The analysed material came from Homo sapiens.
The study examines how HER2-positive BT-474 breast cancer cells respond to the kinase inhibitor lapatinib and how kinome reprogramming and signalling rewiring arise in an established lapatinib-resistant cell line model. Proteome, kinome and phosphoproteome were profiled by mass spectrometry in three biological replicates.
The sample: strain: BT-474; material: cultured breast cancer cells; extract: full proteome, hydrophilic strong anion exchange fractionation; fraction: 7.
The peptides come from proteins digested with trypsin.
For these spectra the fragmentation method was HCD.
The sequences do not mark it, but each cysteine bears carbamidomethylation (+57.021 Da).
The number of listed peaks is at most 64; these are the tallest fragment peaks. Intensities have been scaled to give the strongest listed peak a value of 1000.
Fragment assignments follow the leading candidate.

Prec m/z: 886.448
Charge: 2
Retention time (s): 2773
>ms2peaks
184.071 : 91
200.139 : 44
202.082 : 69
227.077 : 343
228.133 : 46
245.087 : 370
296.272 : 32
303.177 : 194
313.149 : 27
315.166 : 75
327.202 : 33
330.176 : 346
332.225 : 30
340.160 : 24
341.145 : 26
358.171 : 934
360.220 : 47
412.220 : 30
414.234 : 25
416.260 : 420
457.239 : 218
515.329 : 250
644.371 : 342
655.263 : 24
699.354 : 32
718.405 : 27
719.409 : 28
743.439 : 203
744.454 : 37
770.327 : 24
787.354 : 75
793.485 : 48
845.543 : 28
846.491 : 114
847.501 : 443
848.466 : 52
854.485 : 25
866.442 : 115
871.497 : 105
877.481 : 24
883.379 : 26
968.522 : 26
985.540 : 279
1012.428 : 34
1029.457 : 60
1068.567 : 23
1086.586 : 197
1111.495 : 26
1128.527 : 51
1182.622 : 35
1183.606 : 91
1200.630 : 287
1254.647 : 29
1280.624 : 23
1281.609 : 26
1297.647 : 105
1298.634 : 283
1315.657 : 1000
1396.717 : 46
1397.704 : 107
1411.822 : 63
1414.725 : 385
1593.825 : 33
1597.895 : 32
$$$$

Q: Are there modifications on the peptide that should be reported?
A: Yes, it is modified: carbamylation on the N-terminus.

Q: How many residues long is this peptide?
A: Number of residues: 15.

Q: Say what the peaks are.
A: 303.177: y_2 +QR, 416.260: y_3 +L, 515.329: y_4 +V, 644.371: y_5 +E, 743.439: y_6 +V, 871.497: y_7 +Q, 985.540: y_8 +N, 1086.586: y_9 +T, 1200.630: y_10 +N, 1315.657: y_11 +D, 1414.725: y_12 +V, 245.087: b_2 +(+43.01)-SN, 358.171: b_3 +L, 457.239: b_4 +V, 787.354: b_7 +DNT, 1029.457: b_9 +NQ, 1128.527: b_10 +V, 968.522: y_8-NH3, 1068.567: y_9-H2O, 1182.622: y_10-H2O, 1183.606: y_10-NH3, 1297.647: y_11-H2O, 1298.634: y_11-NH3, 1396.717: y_12-H2O, 1397.704: y_12-NH3, 699.354: y_12-NH3^2, 227.077: b_2-H2O, 340.160: b_3-H2O, 341.145: b_3-NH3, 770.327: b_7-NH3, 1012.428: b_9-NH3, 1111.495: b_10-NH3, 330.176: a_3, 200.139: internal NL-CO, 228.133: internal NL, 327.202: internal NLV

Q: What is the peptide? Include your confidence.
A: (+43.01)-SNLVDNTNQVEVLQR (very high, 99%)